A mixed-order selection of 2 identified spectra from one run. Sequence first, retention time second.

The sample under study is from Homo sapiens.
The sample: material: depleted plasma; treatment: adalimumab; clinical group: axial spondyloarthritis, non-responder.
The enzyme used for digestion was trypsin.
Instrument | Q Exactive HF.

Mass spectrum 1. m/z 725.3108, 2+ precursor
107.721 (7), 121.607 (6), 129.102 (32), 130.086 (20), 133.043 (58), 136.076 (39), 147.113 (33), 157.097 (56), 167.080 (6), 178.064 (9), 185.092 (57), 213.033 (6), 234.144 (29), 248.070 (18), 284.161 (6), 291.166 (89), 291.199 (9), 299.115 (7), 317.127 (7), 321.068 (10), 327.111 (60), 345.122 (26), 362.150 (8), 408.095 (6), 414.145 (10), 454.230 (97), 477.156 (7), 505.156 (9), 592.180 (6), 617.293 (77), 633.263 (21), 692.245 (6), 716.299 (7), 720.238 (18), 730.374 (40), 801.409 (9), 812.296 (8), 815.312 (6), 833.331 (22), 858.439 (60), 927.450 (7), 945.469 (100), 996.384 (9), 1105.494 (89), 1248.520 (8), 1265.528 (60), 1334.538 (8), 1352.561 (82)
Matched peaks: 129.102: y1-H2O, 130.086: y1-NH3, 133.043: Imm-C(cam), 136.076: Imm-Y, 147.113: y1, 157.097: a2, 167.080: b2-H2O, 185.092: b2, 234.144: y2, 248.070: int. SC[+57.0215], 291.166: y3, 317.127: a3, 321.068: int. C[+57.0215]C[+57.0215], 327.111: b3-H2O, 345.122: b3, 454.230: y4, 477.156: a4, 505.156: b4, 592.180: b5, 617.293: y5, 633.263: y11²⁺, 692.245: a7, 716.299: p-H2O²⁺, 720.238: b7, 730.374: y6, 801.409: y7, 815.312: b8-H2O, 833.331: b8, 858.439: y8, 927.450: y9-H2O, 945.469: y9, 996.384: b9, 1105.494: y10, 1248.520: y11-NH3, 1265.528: y11, 1334.538: y12-H2O, 1352.561: y12
Call: PSC[+57.0215]C[+57.0215]SGALYYGSK - 99%
Elution time: 31.3 minutes

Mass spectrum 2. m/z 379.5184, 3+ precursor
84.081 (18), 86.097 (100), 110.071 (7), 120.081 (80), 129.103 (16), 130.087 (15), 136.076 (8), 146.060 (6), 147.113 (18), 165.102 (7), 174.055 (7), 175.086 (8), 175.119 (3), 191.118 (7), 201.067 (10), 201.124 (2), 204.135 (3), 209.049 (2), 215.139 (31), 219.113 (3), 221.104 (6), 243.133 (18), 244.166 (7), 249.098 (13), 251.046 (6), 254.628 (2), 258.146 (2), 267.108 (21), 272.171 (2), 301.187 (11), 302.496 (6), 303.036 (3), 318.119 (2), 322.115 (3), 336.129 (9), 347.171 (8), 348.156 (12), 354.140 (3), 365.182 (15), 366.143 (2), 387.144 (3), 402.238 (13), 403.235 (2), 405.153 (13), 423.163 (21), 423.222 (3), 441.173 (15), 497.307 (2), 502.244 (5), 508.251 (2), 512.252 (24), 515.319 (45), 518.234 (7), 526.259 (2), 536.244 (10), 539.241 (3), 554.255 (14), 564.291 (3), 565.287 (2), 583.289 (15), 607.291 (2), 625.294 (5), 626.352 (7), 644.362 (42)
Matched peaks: 84.081: Imm-K-NH3, 86.097: Imm-L/I, 110.071: Imm-H, 120.081: Imm-F, 129.103: y1-H2O, 130.087: y1-NH3, 147.113: y1, 191.118: int. AF-CO, 201.124: int. SL, 219.113: int. AF, 249.098: b2-H2O, 267.108: b2, 336.129: b3-H2O, 347.171: y2-H2O, 348.156: y2-NH3, 354.140: b3, 365.182: y2, 366.143: int. FW[+31.9898], 423.163: b4-H2O, 441.173: b4, 512.252: y3, 526.259: a5, 536.244: b5-H2O, 554.255: b5, 583.289: y4, 625.294: b6
Call: EHSSLAFW[+31.9898]K - 90%
Elution time: 44.6 minutes